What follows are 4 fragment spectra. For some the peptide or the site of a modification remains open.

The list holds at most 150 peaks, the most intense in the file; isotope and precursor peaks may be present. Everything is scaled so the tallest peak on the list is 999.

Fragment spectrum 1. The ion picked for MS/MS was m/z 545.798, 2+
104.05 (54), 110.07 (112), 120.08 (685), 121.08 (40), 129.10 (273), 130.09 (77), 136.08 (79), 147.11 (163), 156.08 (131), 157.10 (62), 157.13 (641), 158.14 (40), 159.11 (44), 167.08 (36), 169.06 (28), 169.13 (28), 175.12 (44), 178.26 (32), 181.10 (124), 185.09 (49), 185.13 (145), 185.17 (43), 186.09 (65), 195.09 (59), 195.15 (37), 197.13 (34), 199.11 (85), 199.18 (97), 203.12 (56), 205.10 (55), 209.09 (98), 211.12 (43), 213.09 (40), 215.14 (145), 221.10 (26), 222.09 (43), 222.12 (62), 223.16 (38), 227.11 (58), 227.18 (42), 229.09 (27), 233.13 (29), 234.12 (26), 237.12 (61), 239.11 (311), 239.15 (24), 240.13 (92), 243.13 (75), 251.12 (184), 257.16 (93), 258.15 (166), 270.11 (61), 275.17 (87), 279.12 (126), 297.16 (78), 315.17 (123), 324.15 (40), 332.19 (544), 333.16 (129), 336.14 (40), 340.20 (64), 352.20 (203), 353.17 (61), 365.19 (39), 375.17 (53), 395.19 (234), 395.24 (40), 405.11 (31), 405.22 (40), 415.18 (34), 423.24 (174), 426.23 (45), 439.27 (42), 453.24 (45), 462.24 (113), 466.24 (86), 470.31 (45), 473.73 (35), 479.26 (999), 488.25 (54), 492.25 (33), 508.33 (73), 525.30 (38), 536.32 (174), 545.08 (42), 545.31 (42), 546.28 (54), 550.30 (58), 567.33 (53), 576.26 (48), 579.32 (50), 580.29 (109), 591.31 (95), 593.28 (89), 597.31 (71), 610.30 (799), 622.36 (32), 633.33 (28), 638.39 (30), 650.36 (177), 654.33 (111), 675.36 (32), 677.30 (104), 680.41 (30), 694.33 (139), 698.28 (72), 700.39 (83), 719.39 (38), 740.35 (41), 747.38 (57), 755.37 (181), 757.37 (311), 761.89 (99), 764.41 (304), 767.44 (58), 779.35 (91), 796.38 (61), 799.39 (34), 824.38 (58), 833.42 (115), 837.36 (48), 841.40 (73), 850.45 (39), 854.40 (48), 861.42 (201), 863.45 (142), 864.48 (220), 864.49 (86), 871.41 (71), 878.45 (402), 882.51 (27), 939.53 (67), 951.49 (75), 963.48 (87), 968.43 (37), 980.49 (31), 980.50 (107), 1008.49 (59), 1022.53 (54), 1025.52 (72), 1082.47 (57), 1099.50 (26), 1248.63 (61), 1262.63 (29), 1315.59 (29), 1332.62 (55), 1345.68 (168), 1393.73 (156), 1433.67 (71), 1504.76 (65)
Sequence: EPPSLQVLAH
How sure: fairly confident
Molecular formula: C49H79N13O15; Explained intensity: 11%; Backbone bonds with an ion: 8 of 9; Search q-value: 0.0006; Observed mass: 1089.581 Da
Marked peaks: H immonium 110.07, y1 156.08, a2 199.11, b2-H2O 209.09, y2 227.11, b3 324.15, y6-NH3²⁺ 332.19, y3 340.20, y4 439.27, y5-NH3 550.30, y5 567.33, y6 680.41, y7 767.44, b8 864.48, y8 864.49

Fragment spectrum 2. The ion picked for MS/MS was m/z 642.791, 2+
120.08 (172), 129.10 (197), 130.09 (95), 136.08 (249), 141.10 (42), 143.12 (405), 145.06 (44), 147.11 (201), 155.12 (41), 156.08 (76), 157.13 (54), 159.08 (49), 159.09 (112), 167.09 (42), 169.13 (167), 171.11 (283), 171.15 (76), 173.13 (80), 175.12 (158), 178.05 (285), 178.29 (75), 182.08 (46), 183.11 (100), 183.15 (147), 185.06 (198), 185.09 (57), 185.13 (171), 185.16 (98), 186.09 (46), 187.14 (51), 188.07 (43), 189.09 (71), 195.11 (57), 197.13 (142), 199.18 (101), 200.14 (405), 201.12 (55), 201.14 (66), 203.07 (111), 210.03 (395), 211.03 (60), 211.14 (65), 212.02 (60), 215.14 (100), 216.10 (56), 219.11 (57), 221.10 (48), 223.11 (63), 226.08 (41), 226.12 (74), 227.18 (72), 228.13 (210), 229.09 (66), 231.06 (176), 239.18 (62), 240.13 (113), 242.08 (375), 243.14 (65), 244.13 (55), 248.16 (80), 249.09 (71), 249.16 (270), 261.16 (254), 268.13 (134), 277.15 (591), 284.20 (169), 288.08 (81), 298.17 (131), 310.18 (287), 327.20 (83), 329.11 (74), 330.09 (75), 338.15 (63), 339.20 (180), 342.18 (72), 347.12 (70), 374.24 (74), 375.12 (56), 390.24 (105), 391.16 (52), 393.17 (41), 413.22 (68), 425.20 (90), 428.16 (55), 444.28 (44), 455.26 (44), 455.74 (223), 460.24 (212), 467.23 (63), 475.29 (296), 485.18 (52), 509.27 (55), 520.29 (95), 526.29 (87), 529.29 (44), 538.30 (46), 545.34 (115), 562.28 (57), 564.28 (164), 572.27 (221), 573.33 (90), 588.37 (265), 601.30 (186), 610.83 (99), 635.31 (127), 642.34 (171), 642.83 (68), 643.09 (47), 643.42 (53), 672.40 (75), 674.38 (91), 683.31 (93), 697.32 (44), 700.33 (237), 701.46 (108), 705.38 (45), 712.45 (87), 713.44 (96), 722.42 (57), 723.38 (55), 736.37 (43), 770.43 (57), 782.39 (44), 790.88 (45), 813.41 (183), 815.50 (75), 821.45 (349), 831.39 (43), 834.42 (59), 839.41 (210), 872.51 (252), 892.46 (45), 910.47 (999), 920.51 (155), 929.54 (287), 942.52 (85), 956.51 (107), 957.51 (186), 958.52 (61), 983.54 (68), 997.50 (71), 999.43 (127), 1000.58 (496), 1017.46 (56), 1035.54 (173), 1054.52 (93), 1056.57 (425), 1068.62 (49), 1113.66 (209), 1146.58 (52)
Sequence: DSGS(fo)PLQFDYK
How sure: tentative
Runners-up: DS(fo)GSPLQFDYK - doubtful; (fo)-DSGSPLQFDYK - doubtful
The doubt is over which residue is modified.
Observed mass: 1283.567 Da
Marked peaks for the leading candidate: F immonium 120.08, y1-H2O 129.10, y1-NH3 130.09, Y immonium 136.08, y1 147.11, b2-H2O 185.06, b2 203.07, b3-H2O 242.08, y2 310.18, internal-PLQ 339.20, a4 347.12, b4 375.12, internal-QFD 391.16, y3 425.20, y7²⁺ 455.74, y4 572.27, internal-PLQFD 601.30, y5-NH3 683.31, y5 700.33, y6 813.41, y7-H2O 892.46, y7 910.47

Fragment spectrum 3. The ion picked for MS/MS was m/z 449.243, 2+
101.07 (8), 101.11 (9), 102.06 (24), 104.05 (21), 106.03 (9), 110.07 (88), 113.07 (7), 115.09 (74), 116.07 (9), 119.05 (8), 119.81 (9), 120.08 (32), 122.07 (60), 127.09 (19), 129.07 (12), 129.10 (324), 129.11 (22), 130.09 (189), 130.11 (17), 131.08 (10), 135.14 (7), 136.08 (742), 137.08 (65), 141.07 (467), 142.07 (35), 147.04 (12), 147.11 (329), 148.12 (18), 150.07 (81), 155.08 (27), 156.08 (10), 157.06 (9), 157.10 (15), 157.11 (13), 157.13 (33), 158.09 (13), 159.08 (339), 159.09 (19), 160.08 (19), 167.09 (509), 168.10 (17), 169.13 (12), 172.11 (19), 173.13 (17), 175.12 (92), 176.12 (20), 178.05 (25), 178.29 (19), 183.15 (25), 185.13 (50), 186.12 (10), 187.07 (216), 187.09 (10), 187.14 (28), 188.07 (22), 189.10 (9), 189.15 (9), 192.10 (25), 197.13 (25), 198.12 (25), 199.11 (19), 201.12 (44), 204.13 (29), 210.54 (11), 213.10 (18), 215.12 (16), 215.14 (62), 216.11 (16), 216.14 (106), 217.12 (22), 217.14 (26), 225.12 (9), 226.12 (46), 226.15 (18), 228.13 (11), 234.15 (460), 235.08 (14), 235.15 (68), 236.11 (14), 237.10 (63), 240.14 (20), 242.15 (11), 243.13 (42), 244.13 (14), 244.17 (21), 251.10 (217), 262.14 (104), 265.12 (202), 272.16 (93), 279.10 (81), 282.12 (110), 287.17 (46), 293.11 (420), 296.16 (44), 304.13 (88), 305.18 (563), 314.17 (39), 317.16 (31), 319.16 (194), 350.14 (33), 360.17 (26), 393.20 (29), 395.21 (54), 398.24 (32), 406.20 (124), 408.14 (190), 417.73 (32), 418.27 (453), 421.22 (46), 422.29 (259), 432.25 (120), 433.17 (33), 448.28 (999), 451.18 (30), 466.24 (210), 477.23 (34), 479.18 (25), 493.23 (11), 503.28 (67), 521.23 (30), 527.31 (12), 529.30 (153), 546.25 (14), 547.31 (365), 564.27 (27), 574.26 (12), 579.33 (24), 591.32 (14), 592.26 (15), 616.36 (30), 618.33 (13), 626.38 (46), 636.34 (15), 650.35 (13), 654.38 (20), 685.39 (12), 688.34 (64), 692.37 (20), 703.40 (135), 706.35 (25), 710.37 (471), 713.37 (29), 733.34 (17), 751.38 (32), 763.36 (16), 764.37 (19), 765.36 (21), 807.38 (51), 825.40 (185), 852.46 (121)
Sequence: (cam)-HSLAIGDK
How sure: tentative
Runners-up: H(cam)SLAIGDK - tentative
The doubt is over which residue is modified.
Observed mass: 896.471 Da
Marked peaks for the leading candidate: K immonium 101.11, H immonium 110.07, y1-H2O 129.10, y1-NH3 130.09, y1-H2O+i 130.11, y1 147.11, y1+i 148.12, a1 167.09, a1+i 168.10, y2-H2O 244.13, y2 262.14, internal-SLA 272.16, b2 282.12, y3 319.16, b3 395.21, y4 432.25, b4 466.24, y5 503.28, b5 579.33, y6 616.36, b6-H2O 618.33, b6 636.34, y7-H2O 685.39, y7 703.40, b7 751.38

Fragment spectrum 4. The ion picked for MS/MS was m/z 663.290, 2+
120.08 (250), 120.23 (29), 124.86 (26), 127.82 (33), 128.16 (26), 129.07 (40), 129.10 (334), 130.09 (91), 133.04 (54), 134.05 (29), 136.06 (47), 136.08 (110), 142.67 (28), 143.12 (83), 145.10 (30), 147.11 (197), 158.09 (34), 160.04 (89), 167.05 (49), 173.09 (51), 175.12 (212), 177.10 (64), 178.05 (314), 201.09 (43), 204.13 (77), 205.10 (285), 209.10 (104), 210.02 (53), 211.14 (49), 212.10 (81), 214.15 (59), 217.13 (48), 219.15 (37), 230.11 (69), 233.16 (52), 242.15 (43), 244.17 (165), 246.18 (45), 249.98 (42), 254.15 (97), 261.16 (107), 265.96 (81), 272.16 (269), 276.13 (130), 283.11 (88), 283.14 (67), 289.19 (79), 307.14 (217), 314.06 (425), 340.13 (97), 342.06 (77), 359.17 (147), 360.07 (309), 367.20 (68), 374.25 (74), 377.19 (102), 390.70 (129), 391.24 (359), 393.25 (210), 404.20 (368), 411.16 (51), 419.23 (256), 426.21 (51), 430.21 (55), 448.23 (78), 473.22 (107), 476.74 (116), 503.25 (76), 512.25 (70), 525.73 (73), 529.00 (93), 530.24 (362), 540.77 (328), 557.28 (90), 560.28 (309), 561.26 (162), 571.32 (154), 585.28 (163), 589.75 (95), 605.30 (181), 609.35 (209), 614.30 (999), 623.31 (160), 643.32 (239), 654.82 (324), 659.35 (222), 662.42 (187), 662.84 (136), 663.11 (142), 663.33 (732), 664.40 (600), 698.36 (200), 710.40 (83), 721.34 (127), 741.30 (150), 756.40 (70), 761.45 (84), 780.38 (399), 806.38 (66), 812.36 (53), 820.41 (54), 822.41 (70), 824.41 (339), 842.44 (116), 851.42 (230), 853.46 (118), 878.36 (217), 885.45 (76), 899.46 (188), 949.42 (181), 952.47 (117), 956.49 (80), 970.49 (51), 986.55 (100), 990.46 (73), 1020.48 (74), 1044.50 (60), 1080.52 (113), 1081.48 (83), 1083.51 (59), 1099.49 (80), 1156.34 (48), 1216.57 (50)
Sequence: FGATAHLGS(ph)PC(cam)K
How sure: confident
Molecular formula: C54H85N16O19PS; Explained intensity: 41%; Backbone bonds with an ion: 9 of 11; Observed mass: 1324.565 Da
Marked peaks: F immonium 120.08, internal-GA 129.07, y1-H2O 129.10, y1-NH3 130.09, C(cam) immonium 133.04, y1 147.11, internal-AT 173.09, a2 177.10, b2 205.10, internal-AH 209.10, internal-GAT-H2O 212.10, internal-GAT 230.11, b3 276.13, y2 307.14, b4-H2O 359.17, y7-H3PO4²⁺ 390.70, y3 404.20, y8-H3PO4²⁺ 426.21, b5-H2O 430.21, y4-H3PO4 473.22, y9-H3PO4²⁺ 476.74, y9²⁺ 525.73, y5-H3PO4 530.24, y11-H3PO4²⁺ 540.77, a6 557.28, b6 585.28, y11²⁺ 589.75, parent-H3PO4²⁺ 614.30, y6-H3PO4 643.32, b7 698.36, y6 741.30, y7-H3PO4 780.38, b9-H3PO4 824.41, y8-H3PO4 851.42, y7 878.36, y9-H3PO4 952.47, y11-H3PO4 1080.52, b11-H3PO4 1081.48

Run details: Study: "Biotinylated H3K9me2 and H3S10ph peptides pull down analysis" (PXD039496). Taxon: Mus musculus. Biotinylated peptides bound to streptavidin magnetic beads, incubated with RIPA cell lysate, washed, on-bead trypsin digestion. Peptides were produced with trypsin as the protease. Instrument | Orbitrap Fusion Lumos. Fragment m/z values are singly charged equivalents where a charge could be assigned, and as recorded otherwise.